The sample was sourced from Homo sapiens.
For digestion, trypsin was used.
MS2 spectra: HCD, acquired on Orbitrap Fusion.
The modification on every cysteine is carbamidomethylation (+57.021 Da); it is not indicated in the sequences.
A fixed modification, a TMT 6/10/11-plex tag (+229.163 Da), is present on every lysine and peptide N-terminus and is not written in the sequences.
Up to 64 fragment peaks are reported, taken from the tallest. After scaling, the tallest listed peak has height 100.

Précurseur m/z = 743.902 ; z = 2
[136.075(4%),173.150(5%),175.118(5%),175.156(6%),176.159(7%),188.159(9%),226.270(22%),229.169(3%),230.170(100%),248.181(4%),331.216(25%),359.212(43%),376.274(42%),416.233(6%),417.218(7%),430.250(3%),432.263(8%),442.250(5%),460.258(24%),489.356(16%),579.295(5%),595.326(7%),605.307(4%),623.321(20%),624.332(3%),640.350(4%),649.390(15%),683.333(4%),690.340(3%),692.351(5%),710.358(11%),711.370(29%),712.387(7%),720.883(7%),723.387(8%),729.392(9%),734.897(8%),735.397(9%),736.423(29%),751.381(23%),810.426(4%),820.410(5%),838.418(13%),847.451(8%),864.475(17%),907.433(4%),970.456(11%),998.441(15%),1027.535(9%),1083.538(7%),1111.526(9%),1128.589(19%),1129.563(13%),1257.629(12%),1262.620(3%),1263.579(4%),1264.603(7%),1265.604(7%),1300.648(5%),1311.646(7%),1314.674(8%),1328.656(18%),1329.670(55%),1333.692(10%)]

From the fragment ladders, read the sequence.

The precursor ion at m/z 743.902 carries charge 2+, so its neutral mass is 1485.789 Da.

y ladder, read from the C-terminal end, beginning with water plus a proton (19.018):
y1 376.274: +357.256 = K(+229.16)
y2 489.356: +113.082 = L/I
y3 649.390: +160.034 = C(+57.02)
y4 736.423: +87.033 = S
y5 864.475: +128.052 = Q
y6 1027.535: +163.060 = Y
y7 1128.589: +101.054 = T
Last y -> MH+ (whole peptide): 358.21 = E with the terminal +229.16

b ions: N-terminus first, starting mass one proton (1.007):
b1 359.212: +358.205 = E with the terminal +229.16
b2 460.258: +101.046 = T
b3 623.321: +163.063 = Y
b4 751.381: +128.060 = Q
b5 838.418: +87.037 = S
b6 998.441: +160.023 = C(+57.02)
b7 1111.526: +113.085 = L/I
Taking water and the last b ion from MH+ leaves 357.26 = K(+229.16)

ETYQSCLK, calculated mass 1485.790 Da, is the peptide that was matched. Telling L from I takes more than these masses.

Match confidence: secure
Fragment assignments: 230.17 = whole tag | 359.21 = b(1) | 376.27 = y(1) | 736.42 = y(4) | 331.22 = a(1) | 460.26 = b(2) | 751.38 = b(4) | 623.32 = b(3) | 1128.59 = y(7) | 864.48 = y(5) | 489.36 = y(2) | 649.39 = y(3) | 998.44 = b(6) | 838.42 = b(5) | 735.40 = parent-H2O²⁺+i | 1111.53 = b(7) | 1027.54 = y(6) | 847.45 = y(5)-NH3 | 432.26 = a(2) | 723.39 = a(4) | 734.90 = parent-H2O²⁺ | 1083.54 = a(7) | 595.33 = a(3) | 442.25 = b(2)-H2O | 136.08 = Imm-Y | 605.31 = b(3)-H2O